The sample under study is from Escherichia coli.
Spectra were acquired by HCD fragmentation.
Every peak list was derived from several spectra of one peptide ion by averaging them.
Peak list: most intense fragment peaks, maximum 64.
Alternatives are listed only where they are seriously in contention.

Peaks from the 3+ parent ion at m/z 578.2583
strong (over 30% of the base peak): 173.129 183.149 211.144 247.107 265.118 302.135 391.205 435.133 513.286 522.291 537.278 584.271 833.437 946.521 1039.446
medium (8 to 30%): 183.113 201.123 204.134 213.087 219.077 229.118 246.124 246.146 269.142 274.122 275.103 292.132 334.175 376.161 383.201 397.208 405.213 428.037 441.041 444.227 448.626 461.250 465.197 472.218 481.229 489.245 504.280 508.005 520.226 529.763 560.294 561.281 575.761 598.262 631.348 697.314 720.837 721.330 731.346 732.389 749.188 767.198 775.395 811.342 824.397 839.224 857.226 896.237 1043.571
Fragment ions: y2-NH3 229.12; y2 246.15; a2 265.12; y5++ 269.14; b2-H2O 275.10; y3 383.20; internal PGHV 391.21; b3-H2O 435.13; y9++ 520.23; y5 537.28; y10-NH3++ 575.76; y10++ 584.27; y6 697.31; y12++ 720.84; y12++ isotope 721.33; y7 811.34; y9 1039.45
Possible sequences:
1. EYC[Carbamidomethyl]IKPMNC[Carbamidomethyl]PGHVQ, probability 99%
Calculated mass: 1731.7531 Da
Order not shown by the fragments: E1-Y2, C3-I4, P6-M7, P10-G11, V13-Q14